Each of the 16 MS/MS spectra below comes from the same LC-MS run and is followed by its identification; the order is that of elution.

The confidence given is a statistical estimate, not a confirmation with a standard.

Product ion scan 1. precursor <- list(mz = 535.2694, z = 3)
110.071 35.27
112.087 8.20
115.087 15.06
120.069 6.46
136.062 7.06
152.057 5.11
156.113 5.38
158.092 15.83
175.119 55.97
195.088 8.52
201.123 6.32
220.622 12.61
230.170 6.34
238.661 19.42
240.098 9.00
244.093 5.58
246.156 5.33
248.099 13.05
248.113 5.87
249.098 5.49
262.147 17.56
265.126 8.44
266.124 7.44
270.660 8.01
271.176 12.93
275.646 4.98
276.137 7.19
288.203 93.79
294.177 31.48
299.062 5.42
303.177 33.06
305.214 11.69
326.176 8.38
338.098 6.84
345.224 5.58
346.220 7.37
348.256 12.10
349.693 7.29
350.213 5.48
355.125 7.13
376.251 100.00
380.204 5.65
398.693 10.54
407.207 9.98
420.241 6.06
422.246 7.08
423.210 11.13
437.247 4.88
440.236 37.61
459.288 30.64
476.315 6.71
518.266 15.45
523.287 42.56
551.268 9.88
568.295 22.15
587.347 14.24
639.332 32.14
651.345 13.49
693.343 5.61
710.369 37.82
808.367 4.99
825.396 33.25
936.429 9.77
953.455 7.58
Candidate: [TMTpro]-AM[Oxidation]QQDAAQHGAR
P(correct): 0.99
Measured neutral mass: 1602.786 Da; Order not fixed by the main ion series: none
Fragment annotation: 376.251 (b1); 175.119 (y1); 523.287 (b2); 710.369 (y7); 440.236 (y4); 110.071 (imm(H)); 825.396 (y8); 303.177 (y3); 639.332 (y6); 459.288 (b2-CH4SO); 568.295 (y5); 158.092 (y1-NH3); 587.347 (b3-CH4SO); 651.345 (b3); 220.622 (y4^2); 348.256 (a1); 305.214 (cleaved tag); 423.210 (y4-NH3); 551.268 (y5-NH3); 936.429 (y9-NH3); 195.088 (internal HG); 112.087 (imm(R-NH3)); 953.455 (y9); 266.124 (internal QH); 276.137 (y5-NH3^2); 693.343 (y7-NH3); 244.093 (internal QD); 246.156 (y2); 808.367 (y8-NH3)

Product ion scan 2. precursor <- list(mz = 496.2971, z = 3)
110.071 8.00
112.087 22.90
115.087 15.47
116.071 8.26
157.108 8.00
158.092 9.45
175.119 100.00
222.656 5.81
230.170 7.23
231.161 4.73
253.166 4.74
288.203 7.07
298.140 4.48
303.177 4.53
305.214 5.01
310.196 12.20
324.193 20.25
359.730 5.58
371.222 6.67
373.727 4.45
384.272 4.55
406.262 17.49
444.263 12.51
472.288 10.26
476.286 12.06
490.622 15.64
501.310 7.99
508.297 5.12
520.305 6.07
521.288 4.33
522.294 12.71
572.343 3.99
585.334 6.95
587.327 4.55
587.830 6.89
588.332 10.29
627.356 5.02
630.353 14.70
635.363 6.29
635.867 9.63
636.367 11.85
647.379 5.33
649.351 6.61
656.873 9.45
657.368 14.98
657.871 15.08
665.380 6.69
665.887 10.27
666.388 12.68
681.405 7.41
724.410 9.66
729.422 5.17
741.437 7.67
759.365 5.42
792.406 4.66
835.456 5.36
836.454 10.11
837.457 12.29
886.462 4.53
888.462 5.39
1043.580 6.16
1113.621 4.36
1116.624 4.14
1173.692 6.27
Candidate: [TMTpro]-RGEVPAELRR
P(correct): 0.99
Measured neutral mass: 1485.869 Da; Order not fixed by the main ion series: G2-E3, P5-E7, L8-R9
Fragment annotation: 175.119 (y1); 112.087 (imm(R-NH3)); 324.193 (b3^2); 490.622 (precursor-NH3^3); 630.353 (b3-NH3); 522.294 (b7^2); 724.410 (y6-NH3); 158.092 (y1-NH3); 157.108 (y1-H2O); 501.310 (b2-NH3); 741.437 (y6); 371.222 (y6^2); 1043.580 (b7); 222.656 (y3^2); 647.379 (b3); 729.422 (b4-NH3); 627.356 (y5-NH3); 305.214 (cleaved tag); 231.161 (b1^2); 298.140 (internal PAE); 373.727 (b4^2)

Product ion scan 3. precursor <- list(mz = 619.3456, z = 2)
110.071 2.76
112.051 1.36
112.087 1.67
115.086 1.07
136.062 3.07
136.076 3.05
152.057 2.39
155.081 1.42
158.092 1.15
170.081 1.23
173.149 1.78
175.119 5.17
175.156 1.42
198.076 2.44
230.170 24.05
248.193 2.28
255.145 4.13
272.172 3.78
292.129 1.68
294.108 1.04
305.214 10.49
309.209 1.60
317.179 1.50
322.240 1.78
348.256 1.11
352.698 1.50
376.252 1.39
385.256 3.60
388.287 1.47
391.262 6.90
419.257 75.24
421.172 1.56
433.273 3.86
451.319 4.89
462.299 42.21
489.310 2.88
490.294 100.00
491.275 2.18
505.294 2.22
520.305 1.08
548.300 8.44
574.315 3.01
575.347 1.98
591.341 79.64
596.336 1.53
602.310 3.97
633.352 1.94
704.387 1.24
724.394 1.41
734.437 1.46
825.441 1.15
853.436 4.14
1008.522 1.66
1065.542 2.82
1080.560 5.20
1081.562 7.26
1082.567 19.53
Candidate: [TMTpro]-QYQELPR
P(correct): 0.90
Measured neutral mass: 1236.677 Da; Order not fixed by the main ion series: none
Fragment annotation: 305.214 (cleaved tag); 175.119 (y1); 853.436 (b4); 255.145 (y2-NH3); 433.273 (b1); 272.172 (y2); 385.256 (y3); 136.076 (imm(Y)); 112.087 (imm(R-NH3)); 596.336 (b2); 724.394 (b3); 825.441 (a4); 158.092 (y1-NH3)

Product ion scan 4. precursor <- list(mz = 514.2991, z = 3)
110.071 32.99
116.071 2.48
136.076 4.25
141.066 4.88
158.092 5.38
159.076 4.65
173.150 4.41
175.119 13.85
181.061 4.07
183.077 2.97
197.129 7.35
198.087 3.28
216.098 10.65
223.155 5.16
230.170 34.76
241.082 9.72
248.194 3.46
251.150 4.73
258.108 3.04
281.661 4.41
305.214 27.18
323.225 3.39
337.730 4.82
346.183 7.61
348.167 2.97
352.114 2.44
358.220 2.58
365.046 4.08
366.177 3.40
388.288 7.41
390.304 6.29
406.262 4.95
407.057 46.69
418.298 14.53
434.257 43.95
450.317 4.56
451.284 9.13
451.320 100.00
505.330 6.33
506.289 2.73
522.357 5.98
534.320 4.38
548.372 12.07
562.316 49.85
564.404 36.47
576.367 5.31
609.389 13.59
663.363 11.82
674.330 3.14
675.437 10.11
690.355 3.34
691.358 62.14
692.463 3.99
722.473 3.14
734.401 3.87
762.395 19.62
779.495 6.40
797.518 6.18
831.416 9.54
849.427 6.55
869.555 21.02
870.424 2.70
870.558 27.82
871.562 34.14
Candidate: [TMTpro]-EQEASQLK[TMTpro]
P(correct): 0.99
Measured neutral mass: 1539.875 Da; Order not fixed by the main ion series: none
Fragment annotation: 451.320 (y1); 691.358 (b3); 562.316 (b2); 434.257 (b1); 564.404 (y2); 305.214 (cleaved tag); 762.395 (b4); 663.363 (a3); 216.098 (internal SQ); 675.437 (y3-NH3); 831.416 (b5-H2O); 849.427 (b5); 779.495 (y4); 406.262 (a1); 141.066 (internal AS-H2O); 159.076 (internal AS); 534.320 (a2); 692.463 (y3); 734.401 (a4); 198.087 (internal SQ-H2O); 674.330 (b3-NH3); 258.108 (internal QE)

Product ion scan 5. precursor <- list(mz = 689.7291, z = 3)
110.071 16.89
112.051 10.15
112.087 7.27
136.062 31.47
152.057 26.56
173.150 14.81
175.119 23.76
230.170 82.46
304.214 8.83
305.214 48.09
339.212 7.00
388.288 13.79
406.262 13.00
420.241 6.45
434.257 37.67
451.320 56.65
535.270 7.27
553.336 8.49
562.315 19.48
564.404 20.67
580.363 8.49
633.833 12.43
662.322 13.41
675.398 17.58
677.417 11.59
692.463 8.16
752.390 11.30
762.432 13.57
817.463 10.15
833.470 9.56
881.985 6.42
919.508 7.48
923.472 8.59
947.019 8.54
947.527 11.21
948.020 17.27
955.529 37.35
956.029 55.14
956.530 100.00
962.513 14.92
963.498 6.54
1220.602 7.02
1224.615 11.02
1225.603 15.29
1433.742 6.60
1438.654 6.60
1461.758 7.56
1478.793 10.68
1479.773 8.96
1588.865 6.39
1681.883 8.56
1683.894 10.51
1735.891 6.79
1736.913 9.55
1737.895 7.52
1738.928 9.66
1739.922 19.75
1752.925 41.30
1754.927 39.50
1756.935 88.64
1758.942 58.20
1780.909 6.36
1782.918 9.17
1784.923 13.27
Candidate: [TMTpro]-EQLSAERQEQIK[TMTpro]
P(correct): 0.99
Measured neutral mass: 2066.165 Da; Order not fixed by the main ion series: R7-E9
Fragment annotation: 451.320 (y1); 305.214 (cleaved tag); 434.257 (b1); 564.404 (y2); 562.315 (b2); 675.398 (b3); 962.513 (b6); 762.432 (b4); 406.262 (a1); 752.390 (b10^2); 817.463 (y11^2); 833.470 (b5); 553.336 (y6^2); 692.463 (y3); 112.087 (imm(R-NH3))

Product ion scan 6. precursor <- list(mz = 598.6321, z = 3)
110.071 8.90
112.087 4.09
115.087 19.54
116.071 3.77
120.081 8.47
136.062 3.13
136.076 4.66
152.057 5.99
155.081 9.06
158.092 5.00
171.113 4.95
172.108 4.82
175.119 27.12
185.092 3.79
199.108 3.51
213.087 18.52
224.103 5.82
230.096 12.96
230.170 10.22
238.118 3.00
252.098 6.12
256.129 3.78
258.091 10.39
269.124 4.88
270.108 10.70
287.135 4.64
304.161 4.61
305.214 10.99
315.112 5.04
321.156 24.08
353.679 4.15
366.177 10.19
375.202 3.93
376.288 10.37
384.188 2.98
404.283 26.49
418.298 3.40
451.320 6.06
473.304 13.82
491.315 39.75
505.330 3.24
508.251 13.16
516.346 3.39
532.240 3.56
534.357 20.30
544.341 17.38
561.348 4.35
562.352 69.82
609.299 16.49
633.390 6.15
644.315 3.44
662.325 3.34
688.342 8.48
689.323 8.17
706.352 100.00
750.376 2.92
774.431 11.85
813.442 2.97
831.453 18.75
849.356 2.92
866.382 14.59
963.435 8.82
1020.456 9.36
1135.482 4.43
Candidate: [TMTpro]-VSAPDGPC[Carbamidomethyl]PTGFER
P(correct): 0.99
Measured neutral mass: 1792.874 Da; Order not fixed by the main ion series: G11-F12
Fragment annotation: 706.352 (y6); 562.352 (b3); 491.315 (b2); 175.119 (y1); 404.283 (b1); 534.357 (a3); 831.453 (b6); 213.087 (internal PD); 544.341 (b3-H2O); 609.299 (y5); 866.382 (y7); 473.304 (b2-H2O); 508.251 (y4); 230.096 (internal PC[Carbamidomethyl]-CO); 774.431 (b5); 305.214 (cleaved tag); 270.108 (internal PDG); 258.091 (internal PC[Carbamidomethyl]); 376.288 (a1); 1020.456 (y9); 155.081 (internal GP); 963.435 (y8); 688.342 (y6-H2O); 120.081 (imm(F)); 689.323 (y6-NH3); 315.112 (internal GPC[Carbamidomethyl]); 158.092 (y1-NH3); 171.113 (internal PT-CO); 287.135 (y2-NH3); 304.161 (y2); 1135.482 (y10); 353.679 (y6^2); 112.087 (imm(R-NH3)); 185.092 (internal PD-CO); 256.129 (internal SAP); 532.240 (internal PTGFE); 199.108 (internal PT); 238.118 (internal SAP-H2O); 813.442 (b6-H2O); 849.356 (y7-NH3)

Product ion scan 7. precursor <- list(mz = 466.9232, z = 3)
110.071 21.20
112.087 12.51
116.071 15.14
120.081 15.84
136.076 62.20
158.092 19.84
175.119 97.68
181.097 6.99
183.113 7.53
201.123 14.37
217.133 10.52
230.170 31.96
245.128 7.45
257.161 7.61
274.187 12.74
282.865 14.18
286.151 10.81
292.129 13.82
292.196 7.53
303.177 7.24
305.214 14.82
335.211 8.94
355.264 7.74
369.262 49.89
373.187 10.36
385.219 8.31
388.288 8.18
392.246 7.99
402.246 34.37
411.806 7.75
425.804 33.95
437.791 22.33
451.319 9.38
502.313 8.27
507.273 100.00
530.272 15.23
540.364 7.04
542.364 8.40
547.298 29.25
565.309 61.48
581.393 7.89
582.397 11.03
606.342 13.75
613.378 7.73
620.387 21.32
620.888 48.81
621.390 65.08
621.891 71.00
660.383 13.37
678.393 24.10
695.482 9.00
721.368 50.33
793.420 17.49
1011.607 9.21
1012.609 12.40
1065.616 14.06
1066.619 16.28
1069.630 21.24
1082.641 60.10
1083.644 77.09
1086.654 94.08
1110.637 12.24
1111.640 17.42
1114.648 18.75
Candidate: [TMTpro]-SDVDLYQVR
P(correct): 0.99
Measured neutral mass: 1397.748 Da; Order not fixed by the main ion series: none
Fragment annotation: 507.273 (b2); 175.119 (y1); 136.076 (imm(Y)); 565.309 (y4); 721.368 (b4); 402.246 (y3); 547.298 (y4-H2O); 678.393 (y5); 158.092 (y1-NH3); 793.420 (y6); 305.214 (cleaved tag); 606.342 (b3); 274.187 (y2); 112.087 (imm(R-NH3)); 385.219 (y3-NH3); 392.246 (b1); 257.161 (y2-NH3)

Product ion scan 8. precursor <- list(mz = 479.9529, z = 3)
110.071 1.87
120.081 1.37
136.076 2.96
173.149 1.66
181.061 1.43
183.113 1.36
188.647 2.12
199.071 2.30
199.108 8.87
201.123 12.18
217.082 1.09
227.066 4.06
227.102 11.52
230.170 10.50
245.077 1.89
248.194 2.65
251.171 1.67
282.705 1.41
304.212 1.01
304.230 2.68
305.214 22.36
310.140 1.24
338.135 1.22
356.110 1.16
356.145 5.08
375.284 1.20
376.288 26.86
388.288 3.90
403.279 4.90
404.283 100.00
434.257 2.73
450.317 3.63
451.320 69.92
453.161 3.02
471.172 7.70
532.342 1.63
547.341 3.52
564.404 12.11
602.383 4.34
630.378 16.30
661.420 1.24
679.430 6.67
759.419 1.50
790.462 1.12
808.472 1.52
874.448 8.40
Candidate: [TMTpro]-VPEEDLK[TMTpro]
P(correct): 0.99
Measured neutral mass: 1436.837 Da; Order not fixed by the main ion series: P2-E3
Fragment annotation: 404.283 (b1); 451.320 (y1); 376.288 (a1); 305.214 (cleaved tag); 630.378 (b3); 564.404 (y2); 227.102 (internal PE); 199.108 (internal PE-CO); 874.448 (b5); 471.172 (internal PEED); 679.430 (y3); 356.145 (internal PEE); 602.383 (a3); 227.066 (internal ED-H2O); 245.077 (internal ED); 808.472 (y4); 759.419 (b4); 282.705 (y2^2); 661.420 (y3-H2O); 338.135 (internal PEE-H2O); 790.462 (y4-H2O); 217.082 (internal ED-CO)

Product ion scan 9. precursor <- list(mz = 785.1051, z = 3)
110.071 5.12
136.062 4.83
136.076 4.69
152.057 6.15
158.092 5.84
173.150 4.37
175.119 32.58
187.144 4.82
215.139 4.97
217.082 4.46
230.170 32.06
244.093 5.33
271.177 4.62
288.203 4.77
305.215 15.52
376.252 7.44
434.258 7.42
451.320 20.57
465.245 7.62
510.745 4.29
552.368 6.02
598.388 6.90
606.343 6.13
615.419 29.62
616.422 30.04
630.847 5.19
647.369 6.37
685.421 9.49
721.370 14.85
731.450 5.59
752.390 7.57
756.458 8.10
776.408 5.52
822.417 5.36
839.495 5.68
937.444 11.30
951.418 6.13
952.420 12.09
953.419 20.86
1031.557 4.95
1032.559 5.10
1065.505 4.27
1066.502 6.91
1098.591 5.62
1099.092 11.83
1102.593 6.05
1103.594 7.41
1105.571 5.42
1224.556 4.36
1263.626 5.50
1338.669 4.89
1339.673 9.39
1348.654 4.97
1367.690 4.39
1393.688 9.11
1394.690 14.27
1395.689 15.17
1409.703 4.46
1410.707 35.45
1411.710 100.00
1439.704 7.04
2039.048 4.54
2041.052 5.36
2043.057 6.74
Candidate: [TMTpro]-AAQTAERLDQDINATK[TMTpro]
P(correct): 0.90
Measured neutral mass: 2352.293 Da; Order not fixed by the main ion series: A2-D9, Q10-D11, I12-A14
Fragment annotation: 451.320 (y1); 305.215 (cleaved tag); 752.390 (b11^2); 376.252 (b1); 552.368 (y2); 630.847 (b9^2)
Likely interfering peptide: [TMTpro]-ETADTDTADQVM[Oxidation]ASFK[TMTpro], 3+, precursor 785.39. Ions: 598.388 (y2); 606.343 (b3); 685.421 (y3); 721.370 (b4); 756.458 (y4); 822.417 (b5); 937.444 (b6); 1224.556 (b9)

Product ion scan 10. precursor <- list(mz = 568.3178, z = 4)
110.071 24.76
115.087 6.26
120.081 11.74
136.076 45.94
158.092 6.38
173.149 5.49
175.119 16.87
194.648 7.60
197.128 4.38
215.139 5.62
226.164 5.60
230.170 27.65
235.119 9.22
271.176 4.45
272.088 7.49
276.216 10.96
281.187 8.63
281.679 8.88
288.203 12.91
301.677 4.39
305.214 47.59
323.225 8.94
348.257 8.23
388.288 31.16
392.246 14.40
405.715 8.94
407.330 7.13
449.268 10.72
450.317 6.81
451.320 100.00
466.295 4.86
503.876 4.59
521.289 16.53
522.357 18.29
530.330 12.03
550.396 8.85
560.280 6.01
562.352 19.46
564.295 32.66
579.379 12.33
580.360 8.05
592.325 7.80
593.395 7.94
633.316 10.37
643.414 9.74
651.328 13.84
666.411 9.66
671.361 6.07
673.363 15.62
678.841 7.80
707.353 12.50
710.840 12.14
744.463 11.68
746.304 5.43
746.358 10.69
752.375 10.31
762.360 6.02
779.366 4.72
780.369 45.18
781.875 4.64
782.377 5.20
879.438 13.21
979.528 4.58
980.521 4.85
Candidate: [TMTpro]-SEADSDK[TMTpro]NATILELR
P(correct): 0.99
Measured neutral mass: 2269.242 Da; Order not fixed by the main ion series: S5-K7, N8-A9, L12-E13
Fragment annotation: 305.214 (cleaved tag); 175.119 (y1); 521.289 (b2); 392.246 (b1); 288.203 (y2); 707.353 (b4); 530.330 (y4); 744.463 (y6); 643.414 (y5); 592.325 (b3); 158.092 (y1-NH3); 671.361 (b7^2); 271.176 (y2-NH3)

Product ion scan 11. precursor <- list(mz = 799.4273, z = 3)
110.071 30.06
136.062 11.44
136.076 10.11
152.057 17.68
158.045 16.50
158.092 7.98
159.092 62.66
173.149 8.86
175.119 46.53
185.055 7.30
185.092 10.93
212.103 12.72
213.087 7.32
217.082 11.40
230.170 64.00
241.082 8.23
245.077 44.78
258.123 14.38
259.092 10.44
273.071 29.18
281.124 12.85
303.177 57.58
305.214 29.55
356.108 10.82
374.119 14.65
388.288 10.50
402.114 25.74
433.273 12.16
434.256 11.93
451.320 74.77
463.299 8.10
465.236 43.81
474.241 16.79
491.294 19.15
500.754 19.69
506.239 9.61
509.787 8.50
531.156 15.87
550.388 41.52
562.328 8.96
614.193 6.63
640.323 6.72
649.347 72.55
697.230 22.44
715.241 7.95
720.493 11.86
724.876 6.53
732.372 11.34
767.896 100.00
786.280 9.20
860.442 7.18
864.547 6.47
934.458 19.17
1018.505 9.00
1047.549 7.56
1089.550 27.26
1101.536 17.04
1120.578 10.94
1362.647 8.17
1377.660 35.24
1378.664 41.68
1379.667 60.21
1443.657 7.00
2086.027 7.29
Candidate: [TMTpro]-WAQEDLLEEQK[TMTpro]DGAR
P(correct): 0.90
Measured neutral mass: 2395.260 Da; Order not fixed by the main ion series: Q3-D5, L7-D12, G13-A14
Fragment annotation: 159.092 (imm(W)); 303.177 (y3); 175.119 (y1); 305.214 (cleaved tag); 934.458 (b5); 491.294 (b1); 562.328 (b2); 463.299 (a1); 158.092 (y1-NH3); 1047.549 (b6)

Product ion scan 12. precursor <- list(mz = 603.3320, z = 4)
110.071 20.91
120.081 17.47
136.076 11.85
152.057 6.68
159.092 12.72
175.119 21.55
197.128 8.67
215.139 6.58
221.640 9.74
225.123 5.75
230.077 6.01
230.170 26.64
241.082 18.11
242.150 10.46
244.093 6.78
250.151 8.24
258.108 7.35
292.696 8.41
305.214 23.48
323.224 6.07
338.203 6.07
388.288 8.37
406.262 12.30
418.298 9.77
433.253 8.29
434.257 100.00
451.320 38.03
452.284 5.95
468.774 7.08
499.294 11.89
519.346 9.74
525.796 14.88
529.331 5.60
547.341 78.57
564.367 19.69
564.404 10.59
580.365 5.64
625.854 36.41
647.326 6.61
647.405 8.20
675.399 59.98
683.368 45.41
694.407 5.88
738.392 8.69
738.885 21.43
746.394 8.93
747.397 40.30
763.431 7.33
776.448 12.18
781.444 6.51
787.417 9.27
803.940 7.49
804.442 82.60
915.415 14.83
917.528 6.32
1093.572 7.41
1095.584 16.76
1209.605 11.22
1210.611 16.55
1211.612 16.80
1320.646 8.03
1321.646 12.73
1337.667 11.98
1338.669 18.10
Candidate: [TMTpro]-ELQELQDSLNAEREK[TMTpro]
P(correct): 0.99
Measured neutral mass: 2409.299 Da; Order not fixed by the main ion series: S8-L9, E12-R13
Fragment annotation: 434.257 (b1); 804.442 (b4); 547.341 (b2); 675.399 (b3); 683.368 (y9^2); 747.397 (y10^2); 451.320 (y1); 625.854 (y8^2); 305.214 (cleaved tag); 738.885 (y10-NH3^2); 525.796 (y6^2); 406.262 (a1); 776.448 (a4); 242.150 (internal LQ); 519.346 (a2); 787.417 (b4-NH3); 738.392 (y10-H2O^2); 433.253 (y4^2); 647.405 (a3); 803.940 (y11^2); 258.108 (internal QE); 468.774 (y5^2); 244.093 (internal QD); 917.528 (b5); 580.365 (y2); 529.331 (b2-H2O)

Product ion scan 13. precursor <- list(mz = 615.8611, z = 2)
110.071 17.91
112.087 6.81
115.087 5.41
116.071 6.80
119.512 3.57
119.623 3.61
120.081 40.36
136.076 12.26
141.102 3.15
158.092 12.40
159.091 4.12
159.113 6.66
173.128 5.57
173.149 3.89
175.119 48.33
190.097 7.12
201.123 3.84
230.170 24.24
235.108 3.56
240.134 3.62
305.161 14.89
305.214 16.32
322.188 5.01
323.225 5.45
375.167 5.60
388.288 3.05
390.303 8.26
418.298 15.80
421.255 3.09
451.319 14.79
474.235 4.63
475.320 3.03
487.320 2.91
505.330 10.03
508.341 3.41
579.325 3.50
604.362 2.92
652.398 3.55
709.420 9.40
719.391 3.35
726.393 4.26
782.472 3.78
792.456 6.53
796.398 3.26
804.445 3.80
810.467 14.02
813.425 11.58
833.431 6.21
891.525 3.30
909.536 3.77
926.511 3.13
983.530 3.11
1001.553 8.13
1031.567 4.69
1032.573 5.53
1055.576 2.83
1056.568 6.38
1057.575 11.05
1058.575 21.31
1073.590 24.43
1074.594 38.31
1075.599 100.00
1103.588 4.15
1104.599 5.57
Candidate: [TMTpro]-LSFGTVFR
P(correct): 0.99
Measured neutral mass: 1229.708 Da; Order not fixed by the main ion series: none
Fragment annotation: 175.119 (y1); 120.081 (imm(F)); 305.214 (cleaved tag); 418.298 (b1); 305.161 (y2-NH3); 810.467 (b5); 158.092 (y1-NH3); 813.425 (y7); 505.330 (b2); 709.420 (b4); 390.303 (a1); 112.087 (imm(R-NH3)); 792.456 (b5-H2O); 322.188 (y2); 726.393 (y6); 782.472 (a5); 909.536 (b6); 652.398 (b3); 579.325 (y5); 891.525 (b6-H2O); 796.398 (y7-NH3); 421.255 (y3); 487.320 (b2-H2O)

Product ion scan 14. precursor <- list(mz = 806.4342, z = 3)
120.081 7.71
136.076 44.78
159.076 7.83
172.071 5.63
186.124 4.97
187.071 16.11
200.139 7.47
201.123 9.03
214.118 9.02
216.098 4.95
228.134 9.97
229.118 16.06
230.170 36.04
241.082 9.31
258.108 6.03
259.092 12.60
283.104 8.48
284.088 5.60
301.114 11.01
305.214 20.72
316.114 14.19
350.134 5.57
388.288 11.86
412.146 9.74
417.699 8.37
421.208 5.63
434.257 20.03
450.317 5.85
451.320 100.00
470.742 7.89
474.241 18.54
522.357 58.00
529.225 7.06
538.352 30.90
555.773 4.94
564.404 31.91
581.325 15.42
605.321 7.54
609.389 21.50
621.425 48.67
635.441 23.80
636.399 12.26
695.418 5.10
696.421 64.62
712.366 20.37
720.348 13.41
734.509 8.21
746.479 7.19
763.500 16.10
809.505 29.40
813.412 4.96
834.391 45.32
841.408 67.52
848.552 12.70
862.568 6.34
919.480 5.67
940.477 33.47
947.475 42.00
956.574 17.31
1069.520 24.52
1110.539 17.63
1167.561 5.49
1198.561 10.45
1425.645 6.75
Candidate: [TMTpro]-EFMEVEEGTNVNIVAK[TMTpro]
P(correct): 0.99
Measured neutral mass: 2416.281 Da; Order not fixed by the main ion series: G8-V11
Fragment annotation: 451.320 (y1); 841.408 (b4); 522.357 (y2); 621.425 (y3); 940.477 (b5); 1069.520 (b6); 305.214 (cleaved tag); 712.366 (b3); 434.257 (b1); 581.325 (b2); 316.114 (internal EEG); 848.552 (y5); 1198.561 (b7); 734.509 (y4); 120.081 (imm(F)); 813.412 (a4)

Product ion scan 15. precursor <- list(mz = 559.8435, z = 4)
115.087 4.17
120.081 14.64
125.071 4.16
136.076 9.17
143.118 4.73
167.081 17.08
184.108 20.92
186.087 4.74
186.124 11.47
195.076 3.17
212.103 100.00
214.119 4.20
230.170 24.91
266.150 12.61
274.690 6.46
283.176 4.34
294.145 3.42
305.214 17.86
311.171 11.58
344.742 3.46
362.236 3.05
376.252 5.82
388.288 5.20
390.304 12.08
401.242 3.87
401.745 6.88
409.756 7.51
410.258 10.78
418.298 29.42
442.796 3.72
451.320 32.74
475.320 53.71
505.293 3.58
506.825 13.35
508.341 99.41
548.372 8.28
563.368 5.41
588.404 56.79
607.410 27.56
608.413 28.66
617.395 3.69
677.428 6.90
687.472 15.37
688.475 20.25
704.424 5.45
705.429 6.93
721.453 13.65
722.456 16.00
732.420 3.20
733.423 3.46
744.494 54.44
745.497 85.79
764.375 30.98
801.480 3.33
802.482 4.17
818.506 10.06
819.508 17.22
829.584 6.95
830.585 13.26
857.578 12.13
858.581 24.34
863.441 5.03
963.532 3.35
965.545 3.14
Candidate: [TMTpro]-K[TMTpro]FQILDFTSPK[TMTpro]
P(correct): 0.90
Measured neutral mass: 2235.345 Da; Order not fixed by the main ion series: K1-F2, L5-D6, F7-T8
Fragment annotation: 451.320 (y1); 305.214 (cleaved tag); 120.081 (imm(F)); 506.825 (b3^2); 548.372 (y2); 677.428 (b6^2); 274.690 (y2^2); 563.368 (b4^2); 442.796 (b2^2); 617.395 (y3-H2O); 801.480 (b8^2)
Likely interfering peptide: [TMTpro]-IGIVGLPNVGK[TMTpro], 3+, precursor 559.03. Ions: 475.320 (b2); 508.341 (y2); 588.404 (b3); 607.410 (y3); 687.472 (b4); 721.453 (y4); 744.494 (b5); 818.506 (y5); 857.578 (b6)

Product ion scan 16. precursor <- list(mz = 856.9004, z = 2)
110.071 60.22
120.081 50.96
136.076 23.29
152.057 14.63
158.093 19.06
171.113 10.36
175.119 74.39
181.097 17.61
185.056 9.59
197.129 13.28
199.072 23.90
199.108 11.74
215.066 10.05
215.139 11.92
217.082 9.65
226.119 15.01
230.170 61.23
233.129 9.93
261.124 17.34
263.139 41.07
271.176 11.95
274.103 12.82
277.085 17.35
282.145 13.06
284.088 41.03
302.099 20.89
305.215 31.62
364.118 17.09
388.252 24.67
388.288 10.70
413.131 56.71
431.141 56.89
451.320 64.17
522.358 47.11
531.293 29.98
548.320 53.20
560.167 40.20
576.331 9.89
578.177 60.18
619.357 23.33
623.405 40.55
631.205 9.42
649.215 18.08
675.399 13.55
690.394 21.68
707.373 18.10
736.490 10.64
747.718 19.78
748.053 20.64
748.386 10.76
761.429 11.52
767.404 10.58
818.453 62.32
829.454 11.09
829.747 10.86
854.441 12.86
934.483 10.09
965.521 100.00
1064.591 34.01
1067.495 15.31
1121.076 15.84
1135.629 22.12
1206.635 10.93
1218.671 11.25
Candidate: [Acetyl]-GDSEM[Oxidation]AVFGAAAPYLR
P(correct): 0.99
Measured neutral mass: 1711.786 Da; Order not fixed by the main ion series: G1-D2, P13-L15
Fragment annotation: 965.521 (y9); 175.119 (y1); 818.453 (y8); 578.177 (b5); 431.141 (b4); 413.131 (b4-H2O); 548.320 (y4); 120.081 (imm(F)); 284.088 (b3-H2O); 560.167 (b5-H2O); 1064.591 (y10); 531.293 (y4-NH3); 199.072 (internal SE-H2O); 619.357 (y5); 136.076 (imm(Y)); 1135.629 (y11); 690.394 (y6); 302.099 (b3); 158.093 (y1-NH3); 649.215 (b6); 277.085 (internal EM[Oxidation]); 261.124 (internal PY); 364.118 (internal SEM[Oxidation]); 274.103 (a3); 271.176 (y2-NH3); 761.429 (y7); 1218.671 (y12-CH4SO); 171.113 (internal AV); 215.066 (b2); 233.129 (internal PY-CO); 217.082 (internal SE); 631.205 (b6-H2O)

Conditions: Sample organism: Homo sapiens. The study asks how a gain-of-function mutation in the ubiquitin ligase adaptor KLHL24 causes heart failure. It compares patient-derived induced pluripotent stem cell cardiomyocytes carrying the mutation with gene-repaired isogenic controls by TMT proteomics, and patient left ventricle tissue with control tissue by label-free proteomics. The digesting enzyme was trypsin. Instrument: Orbitrap Exploris 480 (fragmentation by HCD).